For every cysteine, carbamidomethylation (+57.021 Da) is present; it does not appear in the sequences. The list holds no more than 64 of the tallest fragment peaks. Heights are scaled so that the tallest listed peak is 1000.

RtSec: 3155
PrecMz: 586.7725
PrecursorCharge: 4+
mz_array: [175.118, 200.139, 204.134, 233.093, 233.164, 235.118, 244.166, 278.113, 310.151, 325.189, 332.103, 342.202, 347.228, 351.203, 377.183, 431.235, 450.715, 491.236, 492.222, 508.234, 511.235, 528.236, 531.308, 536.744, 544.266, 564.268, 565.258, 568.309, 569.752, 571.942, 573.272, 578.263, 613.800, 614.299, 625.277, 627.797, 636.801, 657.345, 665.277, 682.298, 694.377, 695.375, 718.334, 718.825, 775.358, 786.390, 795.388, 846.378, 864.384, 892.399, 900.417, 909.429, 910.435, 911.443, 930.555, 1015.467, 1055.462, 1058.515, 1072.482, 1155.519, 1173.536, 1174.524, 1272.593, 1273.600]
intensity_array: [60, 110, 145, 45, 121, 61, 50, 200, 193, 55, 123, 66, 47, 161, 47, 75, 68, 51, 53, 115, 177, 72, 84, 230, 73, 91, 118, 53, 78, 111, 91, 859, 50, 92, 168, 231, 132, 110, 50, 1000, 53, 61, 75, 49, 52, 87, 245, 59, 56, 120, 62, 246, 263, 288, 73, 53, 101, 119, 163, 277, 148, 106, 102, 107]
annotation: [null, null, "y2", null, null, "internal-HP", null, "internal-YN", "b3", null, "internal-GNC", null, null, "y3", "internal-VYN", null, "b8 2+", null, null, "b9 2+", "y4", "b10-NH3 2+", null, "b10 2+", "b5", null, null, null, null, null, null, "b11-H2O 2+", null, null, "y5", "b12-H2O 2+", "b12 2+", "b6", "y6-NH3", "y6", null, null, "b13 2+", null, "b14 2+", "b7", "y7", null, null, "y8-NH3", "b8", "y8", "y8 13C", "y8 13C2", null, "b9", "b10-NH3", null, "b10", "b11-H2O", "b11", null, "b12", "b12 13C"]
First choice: TAHPHIENDGTVYNIGNCFGK - secure, 99%
PTMs: only the fixed ones
Formula: C101H150N30O33S
Calculated monoisotopic mass: 2343.0702 Da
Bonds covered: 16 of 20
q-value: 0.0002
Protein: Retinoid isomerohydrolase (RPE65, Q16518)
Protein positions: 178-198
Cleavage: one end was not made by the enzyme
Order taken from the database: T1-H3, P4-H5, G20-K21

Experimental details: The sample analysed here came from Homo sapiens. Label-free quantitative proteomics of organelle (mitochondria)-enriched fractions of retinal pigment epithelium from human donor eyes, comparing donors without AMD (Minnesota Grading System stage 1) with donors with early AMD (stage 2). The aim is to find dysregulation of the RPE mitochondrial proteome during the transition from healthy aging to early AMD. The sample: material: retinal pigment epithelium, organelle-enriched fraction; clinical group: early AMD (Minnesota Grading System stage 2). Digestion protease: trypsin. MS instrument: Orbitrap Fusion Lumos.